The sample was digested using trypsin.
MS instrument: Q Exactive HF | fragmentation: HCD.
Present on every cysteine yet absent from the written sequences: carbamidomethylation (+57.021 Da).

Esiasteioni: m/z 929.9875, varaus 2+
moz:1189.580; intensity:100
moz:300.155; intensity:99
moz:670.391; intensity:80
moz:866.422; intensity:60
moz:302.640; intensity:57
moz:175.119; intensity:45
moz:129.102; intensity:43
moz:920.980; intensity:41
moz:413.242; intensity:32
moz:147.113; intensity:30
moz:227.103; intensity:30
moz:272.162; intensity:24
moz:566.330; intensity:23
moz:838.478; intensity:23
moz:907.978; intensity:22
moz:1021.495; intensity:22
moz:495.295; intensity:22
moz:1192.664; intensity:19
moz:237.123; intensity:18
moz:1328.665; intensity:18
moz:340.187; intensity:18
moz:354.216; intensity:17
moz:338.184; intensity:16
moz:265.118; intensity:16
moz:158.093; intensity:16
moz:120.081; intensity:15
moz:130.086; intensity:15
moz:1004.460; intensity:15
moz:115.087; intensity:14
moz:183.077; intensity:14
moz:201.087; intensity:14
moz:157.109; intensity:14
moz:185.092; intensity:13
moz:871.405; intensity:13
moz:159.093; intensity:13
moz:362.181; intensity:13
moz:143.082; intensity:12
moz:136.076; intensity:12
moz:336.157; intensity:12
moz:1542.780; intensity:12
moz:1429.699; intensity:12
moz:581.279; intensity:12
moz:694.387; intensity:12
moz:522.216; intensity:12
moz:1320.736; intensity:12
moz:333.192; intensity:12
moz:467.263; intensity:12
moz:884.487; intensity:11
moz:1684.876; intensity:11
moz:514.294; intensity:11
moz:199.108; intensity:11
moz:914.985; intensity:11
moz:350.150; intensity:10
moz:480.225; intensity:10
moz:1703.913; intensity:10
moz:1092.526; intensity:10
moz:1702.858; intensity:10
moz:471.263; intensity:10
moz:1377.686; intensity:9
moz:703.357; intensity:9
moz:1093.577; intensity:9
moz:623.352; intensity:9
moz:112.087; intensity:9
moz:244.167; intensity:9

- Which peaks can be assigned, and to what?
  175.12 = y(1), 1021.50 = y(9), 1092.53 = y(10), 1189.58 = y(11), 201.09 = b(2), 300.16 = b(3), 413.24 = b(4), 514.29 = b(5), 670.39 = b(6), 838.48 = b(8), 1192.66 = b(12), 1320.74 = b(13), 1684.88 = b(16), 157.11 = y(1)-H2O, 158.09 = y(1)-NH3, 362.18 = y(3)-NH3, 522.22 = y(4)-NH3, 1004.46 = y(9)-NH3, 1328.67 = y(12)-NH3, 1429.70 = y(13)-NH3, 1542.78 = y(14)-NH3, 183.08 = b(2)-H2O, 272.16 = a(3), 920.98 = precursor-H2O 2+, 112.09 = immonium R-NH3, 120.08 = immonium F

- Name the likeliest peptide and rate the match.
  (+42.01)-SAVLTRPAPGTVQCFGR, 99%

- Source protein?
  40S ribosomal protein S16 (LOC100835886, I1INP1), residues 2 to 18.